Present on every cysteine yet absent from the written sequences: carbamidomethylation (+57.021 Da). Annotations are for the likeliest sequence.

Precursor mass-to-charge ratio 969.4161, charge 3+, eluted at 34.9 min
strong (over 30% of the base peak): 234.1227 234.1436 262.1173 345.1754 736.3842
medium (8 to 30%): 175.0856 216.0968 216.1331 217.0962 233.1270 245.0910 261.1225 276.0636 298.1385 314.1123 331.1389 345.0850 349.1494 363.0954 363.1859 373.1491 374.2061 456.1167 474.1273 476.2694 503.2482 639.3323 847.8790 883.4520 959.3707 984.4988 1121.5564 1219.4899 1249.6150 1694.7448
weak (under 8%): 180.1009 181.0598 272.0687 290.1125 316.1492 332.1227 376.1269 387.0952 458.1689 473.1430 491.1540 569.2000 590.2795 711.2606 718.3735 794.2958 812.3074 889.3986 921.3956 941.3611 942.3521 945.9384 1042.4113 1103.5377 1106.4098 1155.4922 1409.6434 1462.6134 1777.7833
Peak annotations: 234.1436 -> y2 | 363.1859 -> y3 | 476.2694 -> y4 | 639.3323 -> y5 | 736.3842 -> y6 | 883.4520 -> y7 | 984.4988 -> y8 | 1121.5564 -> y9 | 1249.6150 -> y11 | 1409.6434 -> y12 | 1694.7448 -> y15 | 847.8790 -> y15²⁺ | 921.3956 -> y16²⁺ | 262.1173 -> b2 | 349.1494 -> b3 | 216.1331 -> y2-H2O | 345.1754 -> y3-H2O | 718.3735 -> y6-H2O | 1103.5377 -> y9-H2O | 1777.7833 -> y16-CH4SO | 889.3986 -> y16-CH4SO²⁺ | 245.0910 -> b2-NH3 | 331.1389 -> b3-H2O | 332.1227 -> b3-NH3 | 234.1227 -> a2 | 216.0968 -> internal SQ | 233.1270 -> internal PY-CO | 261.1225 -> internal PY | 276.0636 -> internal CD | 298.1385 -> internal DSL-H2O | 316.1492 -> internal DSL | 345.0850 -> internal CDS-H2O | 363.0954 -> internal CDS | 374.2061 -> internal LLM[+15.9949] | 376.1269 -> internal SQC | 491.1540 -> internal SQCD | 503.2482 -> internal PYIE | 590.2795 -> internal PYIES
Top candidate: NFSQCDSLLM[+15.9949]GNNCGAHTFPYIESK (prob. 0.99)
Monoisotopic mass: 2905.2470 Da
Mass error: -7.0 ppm
Explained intensity: 79%
Bond coverage: 14 of 24
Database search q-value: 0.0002
Protein: FeS assembly protein SufB (Fjoh_1184, A5FKQ8)
Location: 388-412
Organism: Flavobacterium johnsoniae

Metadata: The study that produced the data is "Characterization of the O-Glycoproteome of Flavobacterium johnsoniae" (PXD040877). organism=Flavobacterium johnsoniae UW101. Experimental condition: strain: UW101; material: soluble fraction; extract: SDS-PAGE gel bands, trypsin digest. Protein cleavage by trypsin. Instrument used: Orbitrap Fusion Lumos.